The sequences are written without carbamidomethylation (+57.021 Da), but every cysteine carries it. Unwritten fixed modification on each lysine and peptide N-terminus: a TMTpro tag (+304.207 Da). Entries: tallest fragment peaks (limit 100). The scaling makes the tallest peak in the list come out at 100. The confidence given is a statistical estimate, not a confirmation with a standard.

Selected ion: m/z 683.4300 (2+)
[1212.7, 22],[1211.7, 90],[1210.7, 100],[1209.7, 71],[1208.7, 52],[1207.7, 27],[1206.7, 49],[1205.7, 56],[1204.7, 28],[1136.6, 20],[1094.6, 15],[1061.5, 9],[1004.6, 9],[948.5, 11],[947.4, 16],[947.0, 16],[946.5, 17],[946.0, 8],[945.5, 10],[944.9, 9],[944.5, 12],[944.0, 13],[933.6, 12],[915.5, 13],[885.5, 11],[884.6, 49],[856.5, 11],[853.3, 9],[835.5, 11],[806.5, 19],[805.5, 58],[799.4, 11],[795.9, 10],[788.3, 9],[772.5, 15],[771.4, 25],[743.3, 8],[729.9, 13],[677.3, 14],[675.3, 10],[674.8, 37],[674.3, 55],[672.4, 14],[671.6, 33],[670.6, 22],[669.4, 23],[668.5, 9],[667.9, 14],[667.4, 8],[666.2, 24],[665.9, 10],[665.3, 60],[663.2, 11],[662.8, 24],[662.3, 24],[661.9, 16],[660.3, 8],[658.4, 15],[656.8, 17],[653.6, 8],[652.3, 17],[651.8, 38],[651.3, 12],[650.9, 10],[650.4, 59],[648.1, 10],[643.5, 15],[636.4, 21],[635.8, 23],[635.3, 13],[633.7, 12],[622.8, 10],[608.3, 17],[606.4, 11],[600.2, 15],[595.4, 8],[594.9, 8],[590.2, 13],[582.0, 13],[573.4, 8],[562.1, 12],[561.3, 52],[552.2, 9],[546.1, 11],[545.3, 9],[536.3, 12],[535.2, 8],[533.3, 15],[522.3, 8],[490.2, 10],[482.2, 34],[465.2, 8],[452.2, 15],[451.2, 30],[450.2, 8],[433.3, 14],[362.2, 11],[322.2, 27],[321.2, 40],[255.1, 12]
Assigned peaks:
ion	m/z
y4	482.2
y5 +L	595.4
y7 +PL	805.5
y8 +Q	933.6
y9 +A	1004.6
b1 +G	362.2
b2 +A	433.3
b3 +Q	561.3
b4 +P	658.4
b5 +L	771.4
b6 +L	884.6
b8 +PL	1094.6
y2-NH3	255.1
a3	533.3
p-H2O++	674.3
b3 13C	562.1
b5 13C	772.5
y7 13C	806.5
b6 13C	885.5
Peptide candidates: {"GAQPLLPLPR": 0.99}
Mods: only the fixed ones | Molecular formula: C57[13C]7H109N15[15N]2O15 | Share of listed intensity explained: 21% | Cleavages seen: 7 of 9 | Observed mass: 1364.845 Da | Residues whose order the peaks leave open: P7-L8, P9-R10

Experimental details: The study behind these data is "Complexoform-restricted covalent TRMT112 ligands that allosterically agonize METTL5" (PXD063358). This one is from Homo sapiens. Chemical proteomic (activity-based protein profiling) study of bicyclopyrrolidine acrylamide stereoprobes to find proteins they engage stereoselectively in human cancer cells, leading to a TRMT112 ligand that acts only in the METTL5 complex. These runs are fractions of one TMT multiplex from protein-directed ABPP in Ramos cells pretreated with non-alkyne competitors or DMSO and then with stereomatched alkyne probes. Sample conditions: strain: Ramos; material: cells; extract: streptavidin enrichment of probe-labelled proteins (protein-directed ABPP); method: TMT multiplex, MS3, Orbitrap; multiplexed conditions: DMSO or competitors FWG-1A, FWG-1B, FWG-2A, FWG-2B (50 µM, 3 h) followed by alkyne probes FWG-3A, FWG-3B, FWG-4A, FWG-4B (10 µM, 1 h); fraction: 09. The enzyme used for digestion was trypsin. Ion dissociation was performed by CID. Fragments were measured at unit resolution, so match them within 0.5 m/z.